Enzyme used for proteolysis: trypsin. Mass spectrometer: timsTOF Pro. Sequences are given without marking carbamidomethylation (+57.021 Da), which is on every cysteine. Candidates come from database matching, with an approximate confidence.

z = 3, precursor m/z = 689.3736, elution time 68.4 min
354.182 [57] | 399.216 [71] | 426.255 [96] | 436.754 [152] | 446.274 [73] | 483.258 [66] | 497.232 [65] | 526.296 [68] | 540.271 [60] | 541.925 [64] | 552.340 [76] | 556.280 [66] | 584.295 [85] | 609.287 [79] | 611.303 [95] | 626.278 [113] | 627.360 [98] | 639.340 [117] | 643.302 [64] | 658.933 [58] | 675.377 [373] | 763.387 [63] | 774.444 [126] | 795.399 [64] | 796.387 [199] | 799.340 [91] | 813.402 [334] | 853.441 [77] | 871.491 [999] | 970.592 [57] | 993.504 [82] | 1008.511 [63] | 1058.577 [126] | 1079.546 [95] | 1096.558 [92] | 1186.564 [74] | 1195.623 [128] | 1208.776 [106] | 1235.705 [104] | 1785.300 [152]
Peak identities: {"y4": 446.27, "y7": 675.38, "y8": 774.44, "y9": 871.49, "y13²⁺": 627.36, "b4": 399.22, "b6": 584.30, "b9": 813.40, "b12": 1096.56, "b13": 1195.62, "y13-H2O": 1235.71, "b9-H2O": 795.40, "b9-NH3": 796.39, "b12-NH3": 1079.55}
Interpretation: GLEVANTGAPVSVPVGTATLGR, fairly confident, 90%
PTMs: none
Theoretical neutral mass: 2065.1168 Da
Share of listed intensity explained: 56%
Backbone bonds with an ion: 8 of 21
Stretches of unproven order: G1-V4, A5-N6, T7-A9, P10-S12, G16-A18, T19-R22